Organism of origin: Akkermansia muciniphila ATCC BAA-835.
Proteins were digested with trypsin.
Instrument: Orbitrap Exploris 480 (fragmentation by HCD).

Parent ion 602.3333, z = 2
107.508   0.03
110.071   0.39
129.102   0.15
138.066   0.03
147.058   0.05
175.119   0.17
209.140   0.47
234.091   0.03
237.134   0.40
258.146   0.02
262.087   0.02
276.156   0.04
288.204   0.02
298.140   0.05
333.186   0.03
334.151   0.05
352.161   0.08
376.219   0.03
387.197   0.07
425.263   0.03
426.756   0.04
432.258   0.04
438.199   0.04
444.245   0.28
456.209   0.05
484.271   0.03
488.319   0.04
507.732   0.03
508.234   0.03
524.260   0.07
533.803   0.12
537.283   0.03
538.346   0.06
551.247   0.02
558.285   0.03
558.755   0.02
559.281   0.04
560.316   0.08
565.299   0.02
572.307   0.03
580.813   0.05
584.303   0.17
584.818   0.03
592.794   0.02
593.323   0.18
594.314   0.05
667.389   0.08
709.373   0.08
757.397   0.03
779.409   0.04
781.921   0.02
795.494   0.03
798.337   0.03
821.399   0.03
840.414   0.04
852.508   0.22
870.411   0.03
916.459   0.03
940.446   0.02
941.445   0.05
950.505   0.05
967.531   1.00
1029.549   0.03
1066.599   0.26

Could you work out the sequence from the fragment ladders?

Neutral mass 1202.652 Da (precursor m/z 602.3333, 2+).

y fragments, read from the C-terminus, starting with one water and one proton (19.018):
y1 175.119: +156.101 = R
y2 288.204: +113.085 = L/I
y3 425.263: +137.059 = H
y4 538.346: +113.083 = L/I
y5 667.389: +129.043 = E
y6 795.494: +128.105 = K
y7 852.508: +57.014 = G
y8 967.531: +115.023 = D
y9 1066.599: +99.068 = V
MH+ - last y ion: 137.06 = H

b series (read from the N-terminus; start 1.007, a proton):
b2 237.134: +236.127 = a gap that fits H + V (order open)
b3 352.161: +115.027 = D
b5 537.283: +185.122 = a gap that fits G + K (order open)
b7 779.409: +242.126 = a gap that fits E + L/I, or K + N (order open)
b8 916.459: +137.050 = H
b9 1029.549: +113.090 = L/I
End of the b ladder to MH+ - H2O: 156.10 = R

Assigned peptide HVDGKELHIR, theoretical mass 1202.652 Da. The masses do not tell L from I, so that choice is not read from the ladders.

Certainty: very high
Assignments:
ion	m/z
imm. H	110.071
y1	175.119
a2	209.140
b2	237.134
int(KE)	258.146
y2	288.204
b3-18	334.151
b3	352.161
y3	425.263
y7(2+)	426.756
y8(2+)	484.271
y9(2+)	533.803
b5	537.283
y4	538.346
p-18(2+)	593.323
y5	667.389
b7	779.409
y6	795.494
y7	852.508
b8	916.459
y8-17	950.505
y8	967.531
b9	1029.549
y9	1066.599